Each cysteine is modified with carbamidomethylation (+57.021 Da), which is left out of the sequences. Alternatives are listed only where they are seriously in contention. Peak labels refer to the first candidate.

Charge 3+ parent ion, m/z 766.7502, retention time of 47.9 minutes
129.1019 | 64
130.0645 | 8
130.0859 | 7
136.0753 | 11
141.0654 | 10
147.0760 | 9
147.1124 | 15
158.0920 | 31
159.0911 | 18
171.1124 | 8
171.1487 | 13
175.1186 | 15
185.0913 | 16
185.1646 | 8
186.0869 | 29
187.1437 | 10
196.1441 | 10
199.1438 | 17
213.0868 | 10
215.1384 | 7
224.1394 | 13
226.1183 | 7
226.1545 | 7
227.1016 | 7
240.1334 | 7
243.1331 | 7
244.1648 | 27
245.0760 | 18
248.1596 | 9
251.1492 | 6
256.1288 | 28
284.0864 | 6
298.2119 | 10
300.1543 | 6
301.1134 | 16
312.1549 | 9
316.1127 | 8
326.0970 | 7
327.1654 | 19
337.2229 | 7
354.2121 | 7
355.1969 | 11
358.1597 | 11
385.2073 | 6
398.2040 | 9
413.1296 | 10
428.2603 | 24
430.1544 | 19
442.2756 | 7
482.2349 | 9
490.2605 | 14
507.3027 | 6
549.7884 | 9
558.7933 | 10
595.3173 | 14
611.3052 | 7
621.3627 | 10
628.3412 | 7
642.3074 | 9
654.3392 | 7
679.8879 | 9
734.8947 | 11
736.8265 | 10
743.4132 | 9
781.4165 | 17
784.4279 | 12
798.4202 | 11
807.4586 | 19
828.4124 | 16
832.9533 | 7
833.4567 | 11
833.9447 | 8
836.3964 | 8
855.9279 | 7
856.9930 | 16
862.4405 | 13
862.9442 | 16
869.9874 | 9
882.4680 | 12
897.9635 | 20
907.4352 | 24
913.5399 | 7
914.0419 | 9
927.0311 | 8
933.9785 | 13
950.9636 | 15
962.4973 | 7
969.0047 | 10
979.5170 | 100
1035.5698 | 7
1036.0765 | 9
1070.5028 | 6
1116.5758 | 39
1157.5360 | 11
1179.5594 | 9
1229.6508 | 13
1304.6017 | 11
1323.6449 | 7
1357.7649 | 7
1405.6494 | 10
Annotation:
  136.08 imm(Y)
  158.09 y1-NH3
  175.12 y1
  316.11 int ADE
  358.16 int DEL
  385.21 int PTSV
  398.20 b7-H2O++
  482.23 y4
  490.26 y9++
  507.30 int QKIH
  549.79 y10-H2O++
  558.79 y10++
  595.32 y5
  734.89 y13-NH3++
  743.41 y13++
  781.42 y7
  807.46 y14++
  856.99 y15++
  882.47 y8
  913.54 y16++
  914.04 y16++ isotope
  962.50 y9-NH3
  979.52 y9
  1035.57 y18++
  1036.08 y18++ isotope
  1116.58 y10
  1229.65 y11
  1357.76 y12
Sequence: (carb)-NADELVKQKIHPTSVISGYR
How sure: 90%
Chemical formula: C100H164N30O32
Measured neutral mass: 2297.229 Da
Residues the ladder does not order: N1-A2, D3-E4, S14-V15, S17-Y19

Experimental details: Organism: Homo sapiens. Recorded for this sample: clinical group: histologically normal; time: fetal; material: ovary; extract: basic reversed-phase peptide fractionation; method: basic reversed-phase fractionation, LTQ Orbitrap Elite; fraction: 23. Protease: trypsin. Fragmentation = HCD.